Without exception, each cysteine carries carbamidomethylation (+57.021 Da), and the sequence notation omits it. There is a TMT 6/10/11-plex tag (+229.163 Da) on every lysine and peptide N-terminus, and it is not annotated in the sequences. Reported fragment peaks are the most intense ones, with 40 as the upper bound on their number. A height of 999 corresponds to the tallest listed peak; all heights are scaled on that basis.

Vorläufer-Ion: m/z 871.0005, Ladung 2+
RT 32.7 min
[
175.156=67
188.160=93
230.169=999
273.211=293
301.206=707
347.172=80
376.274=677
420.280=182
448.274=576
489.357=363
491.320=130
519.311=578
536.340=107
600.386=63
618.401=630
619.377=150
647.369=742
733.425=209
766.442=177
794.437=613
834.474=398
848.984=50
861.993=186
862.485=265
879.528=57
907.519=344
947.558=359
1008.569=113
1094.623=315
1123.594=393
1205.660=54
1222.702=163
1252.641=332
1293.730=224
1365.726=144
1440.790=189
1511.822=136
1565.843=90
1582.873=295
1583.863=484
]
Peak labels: 376.274 y1+ | 489.357 y2+ | 618.401 y3+ | 733.425 y4+ | 834.474 y5+ | 947.558 y6+ | 1094.623 y7+ | 1293.730 y9+ | 1440.790 y10+ | 301.206 b1+ | 448.274 b2+ | 519.311 b3+ | 647.369 b4+ | 794.437 b5+ | 907.519 b6+ | 1008.569 b7+ | 1123.594 b8+ | 1252.641 b9+ | 1365.726 b10+ | 600.386 y3-H2O+ | 1205.660 y8-NH3+ | 273.211 a1+ | 420.280 a2+ | 491.320 a3+ | 619.377 a4+ | 766.442 a5+ | 879.528 a6+ | 861.993 p-H2O++ | 862.485 p-NH3++ | 347.172 int(FAQ) | 230.169 tag ion
Top hit: AFAQFLTDEIK
How sure: 99%
Mass error: +0.0 ppm | Bonds covered: 10 of 10 | Precursor neutral mass: 1739.986 Da

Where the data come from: The sample analysed here came from Gallus gallus. Experimental condition: strain: specific-pathogen-free chicken; material: bursa of Fabricius; fraction: 5. The sample was digested using trypsin. The instrument was Q Exactive Plus, and the fragmentation method was HCD.